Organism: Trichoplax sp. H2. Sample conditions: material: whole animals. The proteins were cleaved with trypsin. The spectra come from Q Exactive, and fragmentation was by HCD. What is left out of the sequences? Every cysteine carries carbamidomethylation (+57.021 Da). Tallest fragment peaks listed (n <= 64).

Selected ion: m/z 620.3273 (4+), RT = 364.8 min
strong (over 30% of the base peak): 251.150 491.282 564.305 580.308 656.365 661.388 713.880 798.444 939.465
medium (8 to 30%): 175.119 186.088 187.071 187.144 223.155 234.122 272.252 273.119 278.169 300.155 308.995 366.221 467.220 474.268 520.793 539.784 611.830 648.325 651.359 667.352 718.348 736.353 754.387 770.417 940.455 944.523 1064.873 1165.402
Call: IHSEISSGQLDALSELHGISSGLK
How sure: 99%
Alternative assignments: none in contention
Modifications: none
Chemical formula: C106H176N30O38
Mass error: +1.6 ppm
Share of listed intensity explained: 67%
Cleavages seen: 11 of 23
Measured neutral mass: 2477.280 Da
Residues whose order the peaks leave open: I1-H2, S3-E4, S6-Q9, A12-L13, E15-L16, G18-I19, S20-K24
Interpreted peaks: int GQ at 186.088, int DA at 187.071, a2+ at 223.155, b2+ at 251.150, int SGQ at 273.119, int LDA at 300.155, b4+ at 467.220, y5+ at 491.282, y10++ at 520.793, y11++ at 564.305, b5+ at 580.308, y13++ at 656.365, y7+ at 661.388, y14++ at 713.880, b7-H2O+ at 736.353, y15++ at 770.417, y8+ at 798.444